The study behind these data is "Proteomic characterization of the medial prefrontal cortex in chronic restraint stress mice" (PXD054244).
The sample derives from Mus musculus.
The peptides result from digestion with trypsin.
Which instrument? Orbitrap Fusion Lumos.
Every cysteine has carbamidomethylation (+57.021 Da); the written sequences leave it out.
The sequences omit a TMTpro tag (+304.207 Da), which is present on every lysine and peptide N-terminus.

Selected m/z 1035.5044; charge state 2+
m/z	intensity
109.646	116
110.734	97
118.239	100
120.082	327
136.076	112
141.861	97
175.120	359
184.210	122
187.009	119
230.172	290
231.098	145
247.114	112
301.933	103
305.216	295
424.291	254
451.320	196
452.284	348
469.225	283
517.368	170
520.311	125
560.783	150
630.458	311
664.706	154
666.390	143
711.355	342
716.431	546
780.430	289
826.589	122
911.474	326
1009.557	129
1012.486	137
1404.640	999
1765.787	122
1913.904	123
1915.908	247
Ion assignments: 120.08 -> Imm-F, 136.08 -> Imm-Y, 175.12 -> y1, 231.10 -> int TE, 305.22 -> tag ion, 424.29 -> a1, 452.28 -> b1, 469.23 -> y3, 666.39 -> b3, 711.36 -> y5, 780.43 -> b5, 911.47 -> b6, 1012.49 -> y8, 1404.64 -> y12
Best match: FVDGGMFATELEYMR
Match confidence: confident
Calculated monoisotopic mass: 2068.9923 Da
Mass error: +1.0 ppm
Bond coverage: 8 of 14
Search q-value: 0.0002